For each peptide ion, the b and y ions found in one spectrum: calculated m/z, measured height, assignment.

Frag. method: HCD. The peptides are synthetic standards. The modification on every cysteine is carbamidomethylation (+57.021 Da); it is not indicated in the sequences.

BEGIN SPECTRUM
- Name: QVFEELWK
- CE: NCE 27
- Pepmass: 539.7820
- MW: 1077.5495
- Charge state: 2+
m/z;intensité;attribution
147.113;338;y1
228.134;244;b2
333.192;457;y2
352.684;2;y5^2+
375.203;19;b3
426.219;722;y6^2+
446.276;245;y3
475.753;17;y7^2+
504.245;6;b4
575.319;540;y4
633.288;10;b5
704.361;539;y5
746.372;9;b6
851.430;999;y6
932.451;16;b7
950.498;63;y7
END SPECTRUM

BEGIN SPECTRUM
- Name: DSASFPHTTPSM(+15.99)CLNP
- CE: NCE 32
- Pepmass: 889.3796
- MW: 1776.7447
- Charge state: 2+
m/z;intensité;attribution
116.071;999;y1
203.066;331;b2
230.114;752;y2
274.103;107;b3
343.198;85;y3
361.135;348;b4
508.204;118;b5
638.269;182;b12^2+
718.284;121;b13^2+
742.315;284;b7
834.348;86;y7
843.363;306;b8
944.411;905;b9
1041.464;221;b10
1128.496;176;b11
1270.555;78;y11
1275.531;340;b12
1435.562;150;b13
END SPECTRUM

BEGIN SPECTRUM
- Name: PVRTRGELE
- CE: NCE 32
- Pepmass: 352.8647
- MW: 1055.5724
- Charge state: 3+
m/z;intensité;attribution
148.060;192;y1
197.128;34;b2
305.693;41;b5^2+
334.204;82;b6^2+
353.230;20;b3
398.725;999;b7^2+
455.267;30;b8^2+
480.267;60;y8^2+
END SPECTRUM

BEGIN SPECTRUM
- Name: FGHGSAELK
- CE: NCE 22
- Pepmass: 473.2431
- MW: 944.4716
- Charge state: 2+
m/z;intensité;attribution
147.113;86;y1
205.097;16;b2
260.197;331;y2
342.156;150;b3
343.648;6;b7^2+
371.198;999;y7^2+
389.239;6;y3
399.178;19;b4
399.709;208;y8^2+
460.277;11;y4
486.210;12;b5
547.309;27;y5
557.247;13;b6
604.330;234;y6
686.289;280;b7
741.389;31;y7
798.410;16;y8
799.373;88;b8
END SPECTRUM

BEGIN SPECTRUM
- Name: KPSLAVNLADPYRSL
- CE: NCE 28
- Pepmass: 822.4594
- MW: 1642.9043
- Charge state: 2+
m/z;intensité;attribution
132.102;6;y1
219.134;6;y2
226.155;135;b2
313.187;28;b3
375.235;15;y3
426.271;54;b4
497.308;75;b5
596.377;93;b6
635.346;999;b12^2+
635.351;999;y5
710.420;32;b7
713.396;62;b13^2+
750.378;68;y6
756.912;43;b14^2+
758.412;129;y14^2+
821.415;114;y7
823.504;57;b8
894.541;36;b9
934.499;55;y8
1009.568;394;b10
1048.542;145;y9
1147.611;90;y10
1218.648;99;y11
1331.732;29;y12
1418.764;59;y13
1515.817;34;y14
END SPECTRUM

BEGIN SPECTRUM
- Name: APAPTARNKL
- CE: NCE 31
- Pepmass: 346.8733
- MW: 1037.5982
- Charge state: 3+
m/z;intensité;attribution
132.102;78;y1
169.097;515;b2
240.134;31;b3
260.197;35;y2
301.193;19;y5^2+
351.716;70;y6^2+
374.240;25;y3
400.243;987;y7^2+
435.761;155;y8^2+
530.341;50;y4
601.378;355;y5
702.426;999;y6
799.478;613;y7
870.516;102;y8
END SPECTRUM

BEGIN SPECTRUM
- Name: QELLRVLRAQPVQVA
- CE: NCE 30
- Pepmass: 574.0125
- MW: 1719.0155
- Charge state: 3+
m/z;intensité;attribution
189.123;147;y2
258.108;21;b2
317.182;17;y3
604.367;183;b10^2+
702.428;552;b12^2+
731.964;19;y13^2+
766.457;999;b13^2+
815.991;94;b14^2+
END SPECTRUM